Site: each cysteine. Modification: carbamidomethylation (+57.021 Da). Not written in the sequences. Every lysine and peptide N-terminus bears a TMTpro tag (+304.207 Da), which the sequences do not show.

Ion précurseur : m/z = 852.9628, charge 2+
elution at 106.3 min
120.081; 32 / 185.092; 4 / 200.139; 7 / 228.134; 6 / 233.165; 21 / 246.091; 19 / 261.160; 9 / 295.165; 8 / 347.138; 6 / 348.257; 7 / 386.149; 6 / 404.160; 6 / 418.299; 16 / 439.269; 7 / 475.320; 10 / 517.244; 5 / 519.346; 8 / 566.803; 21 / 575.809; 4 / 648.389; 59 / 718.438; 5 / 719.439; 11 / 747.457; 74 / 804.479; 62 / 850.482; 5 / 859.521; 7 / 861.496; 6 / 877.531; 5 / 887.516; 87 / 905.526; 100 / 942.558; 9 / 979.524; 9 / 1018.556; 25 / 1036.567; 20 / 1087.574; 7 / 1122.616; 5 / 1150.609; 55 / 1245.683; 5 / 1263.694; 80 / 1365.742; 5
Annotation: 295.165 [y(2)], 418.299 [b(1)], 519.346 [b(2)], 648.389 [b(3)], 747.457 [b(4)], 804.479 [b(5)], 905.526 [b(6)], 1036.567 [b(7)], 1150.609 [b(8)], 1263.694 [b(9)], 887.516 [b(6)-H2O], 1018.556 [b(7)-H2O], 1245.683 [b(9)-H2O], 877.531 [a(6)], 1122.616 [a(8)], 200.139 [internal-NL-CO], 228.134 [internal-NL], 233.165 [internal-LF-CO], 246.091 [internal-MN], 261.160 [internal-LF], 347.138 [internal-TMN], 404.160 [internal-GTMN], 120.081 [F immonium]
Peptide: ITEVGTMNLFLY, 99%
Calculated monoisotopic mass: 1703.9129 Da; Neutral mass: 1703.911 Da; Cleavage: one end was not made by the enzyme; Order taken from the database: L11-Y12

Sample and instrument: Source species: Rattus norvegicus. Sample conditions: material: hippocampus; time: aged (70 weeks old at start); tmt mix: ethanol gavage and water gavage rats; fraction: 11. Cleavage enzyme: trypsin. The mass spectrometer was Q Exactive HF.